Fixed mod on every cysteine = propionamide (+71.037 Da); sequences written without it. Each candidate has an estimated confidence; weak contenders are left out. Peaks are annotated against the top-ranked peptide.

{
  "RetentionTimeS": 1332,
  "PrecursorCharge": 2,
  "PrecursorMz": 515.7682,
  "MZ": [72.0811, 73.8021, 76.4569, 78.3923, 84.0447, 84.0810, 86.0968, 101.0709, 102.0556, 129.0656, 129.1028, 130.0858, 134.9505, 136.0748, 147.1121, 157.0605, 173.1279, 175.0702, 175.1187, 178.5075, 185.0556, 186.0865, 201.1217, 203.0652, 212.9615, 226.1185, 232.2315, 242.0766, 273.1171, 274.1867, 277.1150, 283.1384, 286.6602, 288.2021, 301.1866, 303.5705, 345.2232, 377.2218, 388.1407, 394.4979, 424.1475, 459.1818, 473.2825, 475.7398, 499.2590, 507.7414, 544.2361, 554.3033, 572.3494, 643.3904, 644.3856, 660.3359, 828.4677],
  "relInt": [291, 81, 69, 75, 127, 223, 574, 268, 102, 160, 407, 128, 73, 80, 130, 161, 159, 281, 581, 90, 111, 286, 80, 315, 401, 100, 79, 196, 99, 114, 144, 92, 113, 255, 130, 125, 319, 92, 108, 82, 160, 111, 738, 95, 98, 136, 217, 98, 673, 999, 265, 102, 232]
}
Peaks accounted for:
643.3904 → y6
473.2825 → y4
572.3494 → y5
175.1187 → y1
345.2232 → y3
203.0652 → b2
72.0811 → V immonium
186.0865 → internal GQ
175.0702 → a2
101.0709 → Q immonium
828.4677 → y8
242.0766 → b3-H2O
84.0447 → Q-NH3 immonium
274.1867 → y2
185.0556 → b2-H2O
459.1818 → b5
388.1407 → b4
273.1171 → internal SGQ
Possible sequences: {"N(deam)SGQAVQAVR": "98%"}
Precursor mass error: +1.5 ppm | Explained intensity: 52% | Bonds covered: 7 of 9 | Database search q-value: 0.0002 | Source protein: Alpha-aminoadipic semialdehyde synthase, mitochondrial (AASS, A8E657) | Residues: 190-199 | Protein's organism: Bos taurus | Neutral mass: 1029.522 Da

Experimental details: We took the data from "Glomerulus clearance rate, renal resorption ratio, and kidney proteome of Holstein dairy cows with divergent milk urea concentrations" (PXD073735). organism=Bos taurus. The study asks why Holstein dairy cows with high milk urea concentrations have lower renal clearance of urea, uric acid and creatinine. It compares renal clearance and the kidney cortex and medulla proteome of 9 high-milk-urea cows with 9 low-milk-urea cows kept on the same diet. Peptides were produced with trypsin as the protease. Run on Q Exactive HF.